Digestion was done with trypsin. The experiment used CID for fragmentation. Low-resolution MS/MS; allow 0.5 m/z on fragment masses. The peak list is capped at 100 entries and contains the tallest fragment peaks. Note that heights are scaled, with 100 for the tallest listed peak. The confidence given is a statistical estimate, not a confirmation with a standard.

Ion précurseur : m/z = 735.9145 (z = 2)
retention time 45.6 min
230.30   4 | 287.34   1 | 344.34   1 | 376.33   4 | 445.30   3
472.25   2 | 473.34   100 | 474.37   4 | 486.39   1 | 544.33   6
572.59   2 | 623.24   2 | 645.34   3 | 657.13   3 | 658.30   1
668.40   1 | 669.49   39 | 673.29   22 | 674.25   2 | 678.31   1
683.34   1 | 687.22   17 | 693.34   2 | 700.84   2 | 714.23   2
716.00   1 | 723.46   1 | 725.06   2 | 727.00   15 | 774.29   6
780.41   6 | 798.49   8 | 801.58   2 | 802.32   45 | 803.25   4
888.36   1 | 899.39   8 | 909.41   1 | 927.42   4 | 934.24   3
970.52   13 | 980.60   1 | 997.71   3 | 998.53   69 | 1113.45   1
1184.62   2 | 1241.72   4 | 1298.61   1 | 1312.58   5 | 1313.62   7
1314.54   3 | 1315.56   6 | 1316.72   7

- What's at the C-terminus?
  Lysine, i.e. K.

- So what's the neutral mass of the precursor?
  1469.814 Da, from (m/z − 1.00728) × 2.

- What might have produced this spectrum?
  (+229.16)-GGEAEEPVPK(+229.16)
How sure: 99%

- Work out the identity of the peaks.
  376.33 is y1; 473.34 is y2; 669.49 is y4; 798.49 is y5; 927.42 is y6; 998.53 is y7; 544.33 is b4; 673.29 is b5; 802.32 is b6; 899.39 is b7; 780.41 is y5-H2O; 445.30 is a3; 645.34 is a5; 774.29 is a6; 970.52 is a8; 727.00 is p-H2O++; 474.37 is y2 M+1; 674.25 is b5 M+1; 803.25 is b6 M+1

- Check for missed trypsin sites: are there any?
  Count: 0.

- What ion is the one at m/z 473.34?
  Assignment for m/z 473.34: y2, i.e. the last 2 residues (PK), charge 1+.